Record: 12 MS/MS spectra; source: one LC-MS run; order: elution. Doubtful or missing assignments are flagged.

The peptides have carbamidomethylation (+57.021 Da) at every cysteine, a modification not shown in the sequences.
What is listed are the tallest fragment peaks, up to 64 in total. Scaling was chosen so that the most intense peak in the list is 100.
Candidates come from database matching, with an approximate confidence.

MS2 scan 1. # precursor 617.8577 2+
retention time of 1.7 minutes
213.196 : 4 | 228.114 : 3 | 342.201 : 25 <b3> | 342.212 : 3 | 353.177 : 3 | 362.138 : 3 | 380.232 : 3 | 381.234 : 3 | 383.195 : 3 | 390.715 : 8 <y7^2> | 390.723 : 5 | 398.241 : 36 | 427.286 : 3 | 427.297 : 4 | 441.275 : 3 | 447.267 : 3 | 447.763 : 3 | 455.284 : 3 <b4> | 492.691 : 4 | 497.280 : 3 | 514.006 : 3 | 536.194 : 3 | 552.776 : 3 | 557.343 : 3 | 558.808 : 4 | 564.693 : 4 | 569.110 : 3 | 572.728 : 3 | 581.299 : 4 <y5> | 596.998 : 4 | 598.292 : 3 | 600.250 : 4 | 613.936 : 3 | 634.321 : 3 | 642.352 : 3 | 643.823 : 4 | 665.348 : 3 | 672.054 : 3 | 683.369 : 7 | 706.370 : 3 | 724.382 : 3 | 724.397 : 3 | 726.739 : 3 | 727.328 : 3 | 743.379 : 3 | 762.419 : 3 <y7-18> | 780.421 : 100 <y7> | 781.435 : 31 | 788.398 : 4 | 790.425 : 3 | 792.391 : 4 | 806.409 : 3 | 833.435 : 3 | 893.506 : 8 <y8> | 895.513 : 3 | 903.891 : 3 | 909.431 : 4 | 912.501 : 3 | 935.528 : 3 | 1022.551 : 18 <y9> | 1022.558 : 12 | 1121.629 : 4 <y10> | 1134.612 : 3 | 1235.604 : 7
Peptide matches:
* IVELAKDATFK | 0.30
* something unlisted | 0.70

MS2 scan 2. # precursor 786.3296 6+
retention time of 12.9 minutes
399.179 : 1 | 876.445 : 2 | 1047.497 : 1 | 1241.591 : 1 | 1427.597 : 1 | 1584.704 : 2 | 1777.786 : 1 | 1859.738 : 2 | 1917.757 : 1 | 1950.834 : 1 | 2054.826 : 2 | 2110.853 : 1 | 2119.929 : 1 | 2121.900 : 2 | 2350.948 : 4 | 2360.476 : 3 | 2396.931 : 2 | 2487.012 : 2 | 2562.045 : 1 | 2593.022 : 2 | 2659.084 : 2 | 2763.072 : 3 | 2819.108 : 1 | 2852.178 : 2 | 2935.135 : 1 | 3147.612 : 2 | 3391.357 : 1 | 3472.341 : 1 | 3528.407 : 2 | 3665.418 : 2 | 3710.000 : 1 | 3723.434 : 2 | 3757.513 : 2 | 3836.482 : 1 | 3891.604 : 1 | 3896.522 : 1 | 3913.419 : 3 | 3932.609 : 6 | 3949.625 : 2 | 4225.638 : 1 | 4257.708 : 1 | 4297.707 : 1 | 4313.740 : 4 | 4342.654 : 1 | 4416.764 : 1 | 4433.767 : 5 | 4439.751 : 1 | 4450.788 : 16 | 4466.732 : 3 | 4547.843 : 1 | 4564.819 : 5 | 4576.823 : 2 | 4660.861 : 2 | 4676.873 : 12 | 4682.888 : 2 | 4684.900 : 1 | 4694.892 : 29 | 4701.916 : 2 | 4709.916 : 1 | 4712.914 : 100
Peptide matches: no confident match

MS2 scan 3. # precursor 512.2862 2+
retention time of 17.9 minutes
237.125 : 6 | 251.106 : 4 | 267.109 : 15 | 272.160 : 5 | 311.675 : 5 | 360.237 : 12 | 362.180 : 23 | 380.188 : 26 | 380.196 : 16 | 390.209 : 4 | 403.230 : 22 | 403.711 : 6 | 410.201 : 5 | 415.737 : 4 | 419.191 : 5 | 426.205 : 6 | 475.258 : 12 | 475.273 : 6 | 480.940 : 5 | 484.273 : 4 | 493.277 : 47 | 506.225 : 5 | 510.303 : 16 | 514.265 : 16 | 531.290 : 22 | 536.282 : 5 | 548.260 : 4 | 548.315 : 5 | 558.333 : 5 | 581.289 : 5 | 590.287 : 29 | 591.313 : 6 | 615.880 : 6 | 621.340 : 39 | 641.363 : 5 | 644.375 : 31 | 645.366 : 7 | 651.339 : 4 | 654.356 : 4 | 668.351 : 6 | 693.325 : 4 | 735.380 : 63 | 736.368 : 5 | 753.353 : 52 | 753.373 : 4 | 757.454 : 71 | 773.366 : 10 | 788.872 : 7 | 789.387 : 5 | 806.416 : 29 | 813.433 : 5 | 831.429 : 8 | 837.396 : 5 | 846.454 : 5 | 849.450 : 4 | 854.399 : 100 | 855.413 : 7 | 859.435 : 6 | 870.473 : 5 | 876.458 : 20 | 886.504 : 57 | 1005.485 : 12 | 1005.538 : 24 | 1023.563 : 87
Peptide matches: unassigned
Part of the spectrum fits: GITYDDKGR/2 at m/z 512.76, with 272.160 b3; 360.237 y3; 590.287 y5; 753.353 y6; 854.399 y7

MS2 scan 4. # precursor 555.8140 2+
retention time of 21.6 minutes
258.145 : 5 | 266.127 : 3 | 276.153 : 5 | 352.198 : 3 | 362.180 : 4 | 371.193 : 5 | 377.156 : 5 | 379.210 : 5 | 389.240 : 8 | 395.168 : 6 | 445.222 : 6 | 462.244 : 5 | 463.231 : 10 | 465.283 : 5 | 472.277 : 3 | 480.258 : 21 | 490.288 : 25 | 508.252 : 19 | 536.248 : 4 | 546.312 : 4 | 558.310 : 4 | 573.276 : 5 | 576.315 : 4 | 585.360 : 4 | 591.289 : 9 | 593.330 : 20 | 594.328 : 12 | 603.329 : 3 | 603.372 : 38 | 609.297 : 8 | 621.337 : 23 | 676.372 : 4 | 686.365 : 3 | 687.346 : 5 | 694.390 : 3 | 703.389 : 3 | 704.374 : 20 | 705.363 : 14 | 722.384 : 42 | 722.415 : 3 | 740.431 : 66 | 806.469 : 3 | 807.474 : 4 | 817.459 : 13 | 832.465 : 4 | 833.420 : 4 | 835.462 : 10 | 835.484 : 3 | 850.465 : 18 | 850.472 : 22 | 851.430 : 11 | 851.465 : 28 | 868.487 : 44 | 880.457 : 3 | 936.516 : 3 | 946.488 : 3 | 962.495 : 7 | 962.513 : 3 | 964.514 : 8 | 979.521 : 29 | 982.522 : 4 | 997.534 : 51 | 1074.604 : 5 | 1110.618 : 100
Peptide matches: no reliable match

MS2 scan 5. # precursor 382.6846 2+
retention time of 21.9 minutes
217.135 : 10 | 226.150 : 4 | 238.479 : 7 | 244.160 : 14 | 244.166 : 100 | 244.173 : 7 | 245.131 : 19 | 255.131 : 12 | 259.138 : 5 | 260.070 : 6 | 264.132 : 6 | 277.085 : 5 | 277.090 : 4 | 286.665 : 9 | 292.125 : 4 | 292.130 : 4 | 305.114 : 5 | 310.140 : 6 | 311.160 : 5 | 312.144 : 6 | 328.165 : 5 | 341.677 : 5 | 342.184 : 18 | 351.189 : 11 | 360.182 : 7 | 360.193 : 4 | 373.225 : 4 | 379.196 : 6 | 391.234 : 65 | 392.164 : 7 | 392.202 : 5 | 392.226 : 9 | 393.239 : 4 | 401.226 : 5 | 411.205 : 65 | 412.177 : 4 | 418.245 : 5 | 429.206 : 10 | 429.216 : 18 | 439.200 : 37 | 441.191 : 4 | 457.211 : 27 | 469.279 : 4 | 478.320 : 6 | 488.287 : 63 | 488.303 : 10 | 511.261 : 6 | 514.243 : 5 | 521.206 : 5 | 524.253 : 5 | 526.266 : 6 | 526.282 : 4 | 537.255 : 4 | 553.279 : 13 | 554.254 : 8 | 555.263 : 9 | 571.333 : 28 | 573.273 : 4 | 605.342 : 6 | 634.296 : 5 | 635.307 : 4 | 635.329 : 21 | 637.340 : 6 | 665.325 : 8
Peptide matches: no peptide assigned

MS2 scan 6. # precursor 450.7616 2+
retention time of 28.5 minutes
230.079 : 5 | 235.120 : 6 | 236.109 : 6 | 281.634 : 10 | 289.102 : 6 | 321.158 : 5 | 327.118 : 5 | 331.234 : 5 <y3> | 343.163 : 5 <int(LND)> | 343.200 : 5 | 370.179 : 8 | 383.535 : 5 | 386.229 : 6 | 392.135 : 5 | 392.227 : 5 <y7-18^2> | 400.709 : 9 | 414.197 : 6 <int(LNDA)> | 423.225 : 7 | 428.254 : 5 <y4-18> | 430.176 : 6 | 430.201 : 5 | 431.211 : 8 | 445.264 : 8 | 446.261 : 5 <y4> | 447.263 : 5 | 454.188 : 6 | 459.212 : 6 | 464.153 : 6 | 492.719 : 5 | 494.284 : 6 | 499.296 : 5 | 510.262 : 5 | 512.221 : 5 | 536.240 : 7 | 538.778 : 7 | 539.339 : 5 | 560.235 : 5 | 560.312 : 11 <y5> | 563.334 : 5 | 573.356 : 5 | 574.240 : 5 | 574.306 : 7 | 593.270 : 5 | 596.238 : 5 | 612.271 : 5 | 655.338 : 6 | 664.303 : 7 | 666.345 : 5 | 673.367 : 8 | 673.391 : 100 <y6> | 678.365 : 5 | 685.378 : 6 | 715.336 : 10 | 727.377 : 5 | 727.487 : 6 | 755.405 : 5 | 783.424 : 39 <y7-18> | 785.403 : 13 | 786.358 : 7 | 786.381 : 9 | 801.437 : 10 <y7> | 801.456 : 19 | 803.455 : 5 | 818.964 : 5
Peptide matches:
* VQLNDALK | 0.85
* something unlisted | 0.15
Elemental formula: C39H69N11O13
Calculated mass: 899.5076 Da

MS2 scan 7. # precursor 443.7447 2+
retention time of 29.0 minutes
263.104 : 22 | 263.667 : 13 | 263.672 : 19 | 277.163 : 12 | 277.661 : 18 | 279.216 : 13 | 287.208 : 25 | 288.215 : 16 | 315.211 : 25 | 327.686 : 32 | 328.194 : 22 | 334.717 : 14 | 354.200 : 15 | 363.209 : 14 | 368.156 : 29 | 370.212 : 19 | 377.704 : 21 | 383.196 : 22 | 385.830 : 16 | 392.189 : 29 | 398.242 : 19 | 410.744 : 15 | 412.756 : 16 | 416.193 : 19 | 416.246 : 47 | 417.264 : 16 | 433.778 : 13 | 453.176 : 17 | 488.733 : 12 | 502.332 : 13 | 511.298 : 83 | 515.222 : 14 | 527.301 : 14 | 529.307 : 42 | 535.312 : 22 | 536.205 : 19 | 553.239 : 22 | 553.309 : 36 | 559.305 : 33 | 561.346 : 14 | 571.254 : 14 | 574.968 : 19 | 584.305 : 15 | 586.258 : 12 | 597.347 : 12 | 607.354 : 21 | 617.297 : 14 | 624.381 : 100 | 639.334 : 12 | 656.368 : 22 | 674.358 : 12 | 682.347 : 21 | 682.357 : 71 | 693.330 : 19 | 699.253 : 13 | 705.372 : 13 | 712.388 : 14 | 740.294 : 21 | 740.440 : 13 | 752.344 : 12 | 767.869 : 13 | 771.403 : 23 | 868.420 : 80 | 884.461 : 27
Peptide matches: no confident match

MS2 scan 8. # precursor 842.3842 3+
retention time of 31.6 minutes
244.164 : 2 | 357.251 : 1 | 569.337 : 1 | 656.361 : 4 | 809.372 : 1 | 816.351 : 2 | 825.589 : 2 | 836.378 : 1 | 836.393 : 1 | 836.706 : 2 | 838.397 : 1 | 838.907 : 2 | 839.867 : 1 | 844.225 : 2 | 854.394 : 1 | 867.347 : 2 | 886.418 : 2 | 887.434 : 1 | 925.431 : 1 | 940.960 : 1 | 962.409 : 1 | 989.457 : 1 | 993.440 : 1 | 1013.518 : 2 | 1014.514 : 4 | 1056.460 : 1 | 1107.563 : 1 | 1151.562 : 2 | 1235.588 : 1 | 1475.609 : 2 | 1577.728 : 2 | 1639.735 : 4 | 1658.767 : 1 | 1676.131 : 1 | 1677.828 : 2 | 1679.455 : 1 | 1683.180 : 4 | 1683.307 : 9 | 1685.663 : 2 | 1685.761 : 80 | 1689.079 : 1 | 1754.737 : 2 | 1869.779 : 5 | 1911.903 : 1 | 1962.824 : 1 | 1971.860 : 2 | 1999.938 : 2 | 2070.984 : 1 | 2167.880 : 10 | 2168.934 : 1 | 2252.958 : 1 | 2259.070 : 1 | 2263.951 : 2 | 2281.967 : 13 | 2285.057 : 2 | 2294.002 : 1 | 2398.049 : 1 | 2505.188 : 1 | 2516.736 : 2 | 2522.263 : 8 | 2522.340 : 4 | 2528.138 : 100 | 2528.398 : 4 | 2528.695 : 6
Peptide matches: unassigned

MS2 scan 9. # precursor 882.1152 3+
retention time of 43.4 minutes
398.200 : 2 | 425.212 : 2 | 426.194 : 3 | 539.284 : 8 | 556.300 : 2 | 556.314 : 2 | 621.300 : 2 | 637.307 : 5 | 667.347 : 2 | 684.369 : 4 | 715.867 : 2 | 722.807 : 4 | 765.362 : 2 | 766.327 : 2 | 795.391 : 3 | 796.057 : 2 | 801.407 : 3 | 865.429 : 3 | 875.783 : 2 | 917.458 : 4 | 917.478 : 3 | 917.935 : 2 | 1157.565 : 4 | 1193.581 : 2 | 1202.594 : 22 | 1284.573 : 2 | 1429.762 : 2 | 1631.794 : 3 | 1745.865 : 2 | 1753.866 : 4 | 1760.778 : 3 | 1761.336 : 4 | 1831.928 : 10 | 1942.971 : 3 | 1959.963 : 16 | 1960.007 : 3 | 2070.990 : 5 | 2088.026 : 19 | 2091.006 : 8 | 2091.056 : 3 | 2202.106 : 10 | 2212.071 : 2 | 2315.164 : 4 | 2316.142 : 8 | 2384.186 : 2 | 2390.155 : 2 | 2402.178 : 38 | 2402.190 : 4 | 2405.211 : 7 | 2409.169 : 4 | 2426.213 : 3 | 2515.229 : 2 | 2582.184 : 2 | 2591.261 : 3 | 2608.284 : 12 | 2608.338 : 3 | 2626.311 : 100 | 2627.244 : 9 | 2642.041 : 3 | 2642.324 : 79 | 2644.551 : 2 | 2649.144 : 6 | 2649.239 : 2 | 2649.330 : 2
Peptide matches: no confident match
Part of the spectrum fits: QISNLQQSISDAEQRGENALKDAK/3 at m/z 881.78, with 684.369 b6; 1631.794 y15; 1959.963 y18; 2088.026 y19; 2315.164 y21; 2402.190 y22

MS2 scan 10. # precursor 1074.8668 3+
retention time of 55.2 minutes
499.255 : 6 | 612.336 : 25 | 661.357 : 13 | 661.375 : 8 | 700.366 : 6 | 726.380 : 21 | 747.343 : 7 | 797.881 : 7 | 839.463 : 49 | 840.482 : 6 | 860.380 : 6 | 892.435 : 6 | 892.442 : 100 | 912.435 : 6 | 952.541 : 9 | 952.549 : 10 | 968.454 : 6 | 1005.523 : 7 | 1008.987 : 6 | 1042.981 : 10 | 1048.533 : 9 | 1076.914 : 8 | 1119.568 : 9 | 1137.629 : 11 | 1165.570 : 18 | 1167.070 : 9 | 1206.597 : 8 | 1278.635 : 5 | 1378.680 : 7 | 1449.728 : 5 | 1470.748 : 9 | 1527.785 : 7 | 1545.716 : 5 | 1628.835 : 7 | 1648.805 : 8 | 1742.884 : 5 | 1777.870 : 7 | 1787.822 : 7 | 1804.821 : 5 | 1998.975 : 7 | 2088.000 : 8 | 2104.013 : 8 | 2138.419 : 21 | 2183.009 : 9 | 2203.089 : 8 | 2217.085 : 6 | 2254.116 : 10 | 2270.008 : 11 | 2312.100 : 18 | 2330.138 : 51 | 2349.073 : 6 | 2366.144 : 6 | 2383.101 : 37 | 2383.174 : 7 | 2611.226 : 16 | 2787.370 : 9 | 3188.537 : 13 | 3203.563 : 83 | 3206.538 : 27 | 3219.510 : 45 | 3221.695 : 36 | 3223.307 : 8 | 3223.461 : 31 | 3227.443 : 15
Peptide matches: unknown
Part of the spectrum fits: IEQQINILNADFAGTNSDASNIPSEFDAVK/3 at m/z 1074.53, with 612.336 b5; 726.380 b6; 839.463 b7; 892.442 y8; 952.549 b8; 1005.523 y9; 1119.568 y10; 1137.629 b10; 1206.597 y11; 1527.785 b14; 1628.835 b15; 2270.008 y22; 2330.138 b22; 2383.101 y23

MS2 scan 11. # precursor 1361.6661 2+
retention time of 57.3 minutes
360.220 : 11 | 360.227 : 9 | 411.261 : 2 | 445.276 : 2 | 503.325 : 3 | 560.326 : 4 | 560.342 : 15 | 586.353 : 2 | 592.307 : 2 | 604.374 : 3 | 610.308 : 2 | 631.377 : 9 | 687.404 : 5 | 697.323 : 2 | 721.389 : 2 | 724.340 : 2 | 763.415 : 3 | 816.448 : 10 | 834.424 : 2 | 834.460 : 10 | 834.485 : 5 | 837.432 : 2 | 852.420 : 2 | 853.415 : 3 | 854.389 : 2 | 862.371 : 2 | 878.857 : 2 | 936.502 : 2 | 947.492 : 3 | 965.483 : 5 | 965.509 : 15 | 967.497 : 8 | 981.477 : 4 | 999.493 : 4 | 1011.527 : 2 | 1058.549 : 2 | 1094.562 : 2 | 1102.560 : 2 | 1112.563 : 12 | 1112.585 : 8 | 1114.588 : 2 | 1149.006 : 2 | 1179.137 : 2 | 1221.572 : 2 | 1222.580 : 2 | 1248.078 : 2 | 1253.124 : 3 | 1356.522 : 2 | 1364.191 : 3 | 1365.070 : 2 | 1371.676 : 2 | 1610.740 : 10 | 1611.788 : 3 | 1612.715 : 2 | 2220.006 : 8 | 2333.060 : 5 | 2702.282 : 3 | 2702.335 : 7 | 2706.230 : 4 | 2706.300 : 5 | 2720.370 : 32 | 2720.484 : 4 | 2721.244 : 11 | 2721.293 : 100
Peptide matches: unidentified
Part of the spectrum fits: ILYITTEMFPYQEDTNMATVVNK/2 at m/z 1361.17, with 360.227 y3; 503.325 b4; 560.342 y5; 604.374 b5; 631.377 y6; 834.460 b7; 1112.563 b9; 1221.572 y11

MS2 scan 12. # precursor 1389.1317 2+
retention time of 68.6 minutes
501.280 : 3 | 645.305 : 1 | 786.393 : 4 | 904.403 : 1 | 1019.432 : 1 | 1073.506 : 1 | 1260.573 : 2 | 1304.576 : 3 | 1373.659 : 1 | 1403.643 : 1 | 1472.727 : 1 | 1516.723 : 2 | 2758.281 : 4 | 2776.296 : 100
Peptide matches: no confident match
Part of the spectrum fits: NMVTGAAQMDGAILVCAATDGPMPQTR/2 at m/z 1388.65, with 501.280 y4; 645.305 b7; 786.393 y7; 904.403 b9; 1019.432 b10; 1073.506 y10; 1260.573 b13; 1304.576 y12; 1373.659 b14; 1403.643 y13; 1472.727 b15; 1516.723 y14

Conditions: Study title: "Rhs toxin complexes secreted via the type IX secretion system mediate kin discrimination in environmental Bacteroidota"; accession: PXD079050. This sample is of Chryseobacterium nematophagum origin. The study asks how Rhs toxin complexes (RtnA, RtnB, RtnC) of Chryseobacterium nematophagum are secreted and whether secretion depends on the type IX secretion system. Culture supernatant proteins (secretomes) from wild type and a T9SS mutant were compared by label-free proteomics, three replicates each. Recorded for this sample: material: culture supernatant (secreted proteins); time: overnight culture; extract: TCA precipitation. Proteins were subjected to digestion with trypsin. Data were collected on timsTOF HT.